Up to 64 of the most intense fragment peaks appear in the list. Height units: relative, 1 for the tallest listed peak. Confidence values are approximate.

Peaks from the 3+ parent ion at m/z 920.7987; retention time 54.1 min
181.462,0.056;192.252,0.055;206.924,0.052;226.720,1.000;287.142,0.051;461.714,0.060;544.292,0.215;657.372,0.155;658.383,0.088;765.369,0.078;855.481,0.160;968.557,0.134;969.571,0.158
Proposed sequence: [TMT6plex]-QADLPTIPSTLEEELETNPFMR, 0.60
Annotation:
- b(3), 544.292
- b(4), 657.372
- b(4) iso1, 658.383
- y(6), 765.369
- b(6), 855.481
- b(7), 968.557
- b(7) iso1, 969.571

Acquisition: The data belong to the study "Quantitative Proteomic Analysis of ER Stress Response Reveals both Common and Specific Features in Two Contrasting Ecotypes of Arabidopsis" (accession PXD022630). The specimen is from Arabidopsis thaliana. Proteins were proteolysed with trypsin. Acquired on Q Exactive with HCD.